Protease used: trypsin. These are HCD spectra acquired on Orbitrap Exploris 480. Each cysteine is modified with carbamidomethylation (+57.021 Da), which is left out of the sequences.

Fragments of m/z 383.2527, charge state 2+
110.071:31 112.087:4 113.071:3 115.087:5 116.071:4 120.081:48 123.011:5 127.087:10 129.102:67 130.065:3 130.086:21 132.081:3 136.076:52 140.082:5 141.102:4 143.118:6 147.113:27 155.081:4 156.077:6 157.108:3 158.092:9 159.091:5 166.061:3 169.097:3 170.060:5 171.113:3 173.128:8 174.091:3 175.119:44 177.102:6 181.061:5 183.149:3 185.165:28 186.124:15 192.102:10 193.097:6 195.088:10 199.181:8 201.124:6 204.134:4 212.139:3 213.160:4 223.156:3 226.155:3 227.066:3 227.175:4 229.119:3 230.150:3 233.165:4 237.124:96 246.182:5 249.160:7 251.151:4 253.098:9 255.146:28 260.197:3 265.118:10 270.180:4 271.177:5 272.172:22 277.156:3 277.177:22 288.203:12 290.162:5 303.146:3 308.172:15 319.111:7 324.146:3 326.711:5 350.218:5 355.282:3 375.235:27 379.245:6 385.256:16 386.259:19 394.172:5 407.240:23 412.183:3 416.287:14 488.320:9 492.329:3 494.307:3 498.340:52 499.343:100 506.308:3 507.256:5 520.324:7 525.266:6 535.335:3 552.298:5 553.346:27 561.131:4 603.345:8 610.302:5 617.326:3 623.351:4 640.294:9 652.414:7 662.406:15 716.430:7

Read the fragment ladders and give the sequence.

The 2+ precursor ion, m/z 383.2527, has neutral mass 764.491 Da.

y ions in order from the C-terminus, measured from water plus a proton (19.018):
y1 147.113: +128.095 = K
y2 246.182: +99.069 = V
y4 416.287: +170.105 = a gap consistent with A + V, or G + L/I
y5 553.346: +137.059 = H
y6 652.414: +99.068 = V
Gap from the last y ion to MH+: 113.08 = L/I

b series, read from the N-terminus, beginning at a proton (1.007):
b2 213.160: +212.153 = a gap consistent with L/I + V
b3 350.218: +137.058 = H
b4 407.240: +57.022 = G
b5 520.324: +113.084 = L/I
The last b ion falls 227.16 short of MH+ minus water, which corresponds to a gap consistent with K + V

Calculated mass 764.491 Da; matched peptide LVHGLVK. The mass differences alone cannot distinguish L from I.

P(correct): 0.98
Explained peaks: y1 (147.113) | y2 (246.182) | y4 (416.287) | y5 (553.346) | y5^2 (277.177) | y6 (652.414) | y6^2 (326.711) | b2 (213.160) | b3 (350.218) | b4 (407.240) | b5 (520.324) | y1-H2O (129.102) | y1-NH3 (130.086) | a2 (185.165) | a4 (379.245) | a5 (492.329) | imm H (110.071)